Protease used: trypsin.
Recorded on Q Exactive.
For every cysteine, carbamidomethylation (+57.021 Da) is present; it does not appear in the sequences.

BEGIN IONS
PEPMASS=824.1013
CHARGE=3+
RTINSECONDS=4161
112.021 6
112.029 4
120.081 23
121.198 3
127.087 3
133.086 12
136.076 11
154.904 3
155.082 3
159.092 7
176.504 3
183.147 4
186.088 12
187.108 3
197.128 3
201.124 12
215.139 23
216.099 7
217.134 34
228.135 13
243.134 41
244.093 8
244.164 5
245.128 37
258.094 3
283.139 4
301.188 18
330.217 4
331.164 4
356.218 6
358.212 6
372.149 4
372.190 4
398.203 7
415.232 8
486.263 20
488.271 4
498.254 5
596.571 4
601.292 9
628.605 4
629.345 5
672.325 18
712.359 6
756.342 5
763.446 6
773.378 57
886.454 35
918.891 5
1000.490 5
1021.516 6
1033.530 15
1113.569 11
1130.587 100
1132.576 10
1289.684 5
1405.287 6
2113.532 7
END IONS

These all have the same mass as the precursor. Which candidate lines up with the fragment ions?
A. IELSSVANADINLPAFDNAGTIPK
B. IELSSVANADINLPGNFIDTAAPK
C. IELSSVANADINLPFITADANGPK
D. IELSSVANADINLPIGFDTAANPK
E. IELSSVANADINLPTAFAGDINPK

It is C, IELSSVANADINLPFITADANGPK. How many b and y ions does each candidate match? 8 for A, 8 for B, 15 for C, 9 for D and 9 for E.

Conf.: 0.99
Ions assigned:
m/z 244.164: y2
m/z 301.188: y3
m/z 415.232: y4
m/z 486.263: y5
m/z 601.292: y6
m/z 672.325: y7
m/z 773.378: y8
m/z 886.454: y9
m/z 1033.530: y10
m/z 1130.587: y11
m/z 243.134: b2
m/z 356.218: b3
m/z 629.345: b6
m/z 1000.490: b10
m/z 1113.569: b11
m/z 398.203: y4-NH3
m/z 756.342: y8-NH3
m/z 215.139: a2
m/z 127.087: internal GP-CO
m/z 155.082: internal GP
m/z 186.088: internal AN
m/z 187.108: internal SV
m/z 201.124: internal LS
m/z 217.134: internal PF-CO
m/z 228.135: internal IN
m/z 245.128: internal PF
m/z 358.212: internal LPF
m/z 372.149: internal ANAD
m/z 120.081: imm F